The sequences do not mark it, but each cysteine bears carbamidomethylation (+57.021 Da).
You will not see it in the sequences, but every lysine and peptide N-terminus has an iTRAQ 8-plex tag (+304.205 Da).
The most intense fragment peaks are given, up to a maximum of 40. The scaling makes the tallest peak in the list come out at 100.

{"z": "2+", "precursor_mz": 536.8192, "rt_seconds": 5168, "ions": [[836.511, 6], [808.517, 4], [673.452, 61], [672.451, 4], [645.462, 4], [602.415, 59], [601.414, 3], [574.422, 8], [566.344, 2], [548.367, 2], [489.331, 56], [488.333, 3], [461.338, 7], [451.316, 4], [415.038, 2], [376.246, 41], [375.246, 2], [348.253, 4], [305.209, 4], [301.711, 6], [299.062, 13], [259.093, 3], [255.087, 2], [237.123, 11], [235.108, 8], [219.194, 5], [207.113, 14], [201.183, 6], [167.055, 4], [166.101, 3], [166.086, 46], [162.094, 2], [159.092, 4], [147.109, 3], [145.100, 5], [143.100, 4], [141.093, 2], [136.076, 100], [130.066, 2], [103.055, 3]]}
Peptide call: ALLAYAF
Chance of being right: 98%
Chemical formula: C46[13C]7H81N10[15N]O12
Theoretical neutral mass: 1071.6271 Da
Error: -3.1 ppm
Matched intensity: 82%
Bonds covered: 6 of 6
Observed mass: 1071.624 Da
Stretches of unproven order: none
Annotated peaks: 166.086: y1+ | 237.123: y2+ | 376.246: b1+ | 489.331: b2+ | 602.415: b3+ | 673.452: b4+ | 836.511: b5+ | 348.253: a1+ | 461.338: a2+ | 574.422: a3+ | 808.517: a5+ | 207.113: AY-CO internal | 235.108: AY internal | 136.076: Y immonium | 305.209: whole tag

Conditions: The sample was prepared from Homo sapiens. Sample details: material: uterosacral ligament connective tissue. Proteolysis was carried out with trypsin. The spectra were recorded on Q Exactive.